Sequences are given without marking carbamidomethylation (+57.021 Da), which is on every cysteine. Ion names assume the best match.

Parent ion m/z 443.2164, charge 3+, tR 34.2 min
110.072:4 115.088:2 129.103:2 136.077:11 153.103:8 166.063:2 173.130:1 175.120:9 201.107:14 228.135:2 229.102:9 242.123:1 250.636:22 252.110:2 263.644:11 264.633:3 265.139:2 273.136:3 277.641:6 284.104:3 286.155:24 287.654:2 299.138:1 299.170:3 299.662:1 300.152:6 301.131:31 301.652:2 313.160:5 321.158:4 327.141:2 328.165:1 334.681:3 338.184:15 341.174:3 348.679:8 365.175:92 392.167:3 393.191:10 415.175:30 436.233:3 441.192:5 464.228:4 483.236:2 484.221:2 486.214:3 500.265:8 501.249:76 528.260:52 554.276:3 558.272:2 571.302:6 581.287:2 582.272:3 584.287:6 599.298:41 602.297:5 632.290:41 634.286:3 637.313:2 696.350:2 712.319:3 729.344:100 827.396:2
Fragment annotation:
y1 175.12
y2 338.18
y3 501.25
y4 632.29
y5 729.34
y5 2+ 365.18
b3 415.18
b4 528.26
b4 2+ 264.63
b5 599.30
b5 2+ 300.15
b6 696.35
b6 2+ 348.68
b7 827.40
y2-NH3 321.16
y3-H2O 483.24
y3-NH3 484.22
y5-NH3 712.32
b5-H2O 581.29
a4 500.27
a5 571.30
internal PM-CO 201.11
internal PM 229.10
internal PMY 392.17
imm H 110.07
imm Y 136.08
First choice: (+43.01)-FHSLAPMYYR
Estimated confidence: 99%
PTMs: carbamylation on the N-terminus; Monoisotopic mass: 1326.6179 Da; Mass error: +7.1 ppm; Residues the ladder does not order: F1-S3

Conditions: Sample organism: Homo sapiens. Digested with trypsin. Which fragmentation method? HCD.